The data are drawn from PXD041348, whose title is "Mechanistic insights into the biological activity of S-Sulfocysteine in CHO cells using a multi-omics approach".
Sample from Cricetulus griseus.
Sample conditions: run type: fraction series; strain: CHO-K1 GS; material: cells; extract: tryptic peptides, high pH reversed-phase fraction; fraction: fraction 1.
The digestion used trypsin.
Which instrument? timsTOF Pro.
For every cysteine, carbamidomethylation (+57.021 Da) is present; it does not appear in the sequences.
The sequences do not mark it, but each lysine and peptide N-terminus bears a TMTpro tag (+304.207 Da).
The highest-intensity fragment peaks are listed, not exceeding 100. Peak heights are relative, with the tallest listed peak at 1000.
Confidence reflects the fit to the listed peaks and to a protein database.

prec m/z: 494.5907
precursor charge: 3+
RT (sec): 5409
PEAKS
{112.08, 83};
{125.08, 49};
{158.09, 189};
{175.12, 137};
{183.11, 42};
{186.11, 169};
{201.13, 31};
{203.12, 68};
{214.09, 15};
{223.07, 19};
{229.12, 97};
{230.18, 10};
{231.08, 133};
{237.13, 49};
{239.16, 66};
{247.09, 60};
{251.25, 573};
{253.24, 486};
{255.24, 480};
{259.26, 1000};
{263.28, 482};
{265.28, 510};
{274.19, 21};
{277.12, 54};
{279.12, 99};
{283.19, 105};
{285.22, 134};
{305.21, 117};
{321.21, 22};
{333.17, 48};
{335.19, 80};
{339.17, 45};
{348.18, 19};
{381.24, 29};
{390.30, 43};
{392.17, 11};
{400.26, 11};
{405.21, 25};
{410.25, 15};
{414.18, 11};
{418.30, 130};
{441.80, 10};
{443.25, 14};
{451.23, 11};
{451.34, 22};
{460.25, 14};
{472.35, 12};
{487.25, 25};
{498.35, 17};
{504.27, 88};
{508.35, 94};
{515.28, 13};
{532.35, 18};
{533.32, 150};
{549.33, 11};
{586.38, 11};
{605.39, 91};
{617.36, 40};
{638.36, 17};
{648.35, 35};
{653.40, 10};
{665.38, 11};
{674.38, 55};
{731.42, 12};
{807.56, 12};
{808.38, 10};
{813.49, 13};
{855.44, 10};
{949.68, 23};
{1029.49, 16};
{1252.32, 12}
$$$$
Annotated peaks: 175.12 -> y_1 +R; 274.19 -> y_2 +V; 504.27 -> y_4 +TE; 617.36 -> y_5 +L; 674.38 -> y_6 +G; 418.30 -> b_1 +L; 533.32 -> b_2 +D; 648.35 -> b_3 +D; 808.38 -> b_4 +C; 158.09 -> y_1-NH3; 487.25 -> y_4-NH3; 390.30 -> a_1; 305.21 -> whole tag
Candidate: LDDCGLTEVR (confidence 0.90)
Molecular formula: C55[13C]7H105N15[15N]2O22S | Monoisotopic mass: 1480.7516 Da | Precursor mass error: -0.9 ppm | Bonds covered: 8 of 9 | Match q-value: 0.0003 | Order not fixed by the main ion series: T7-E8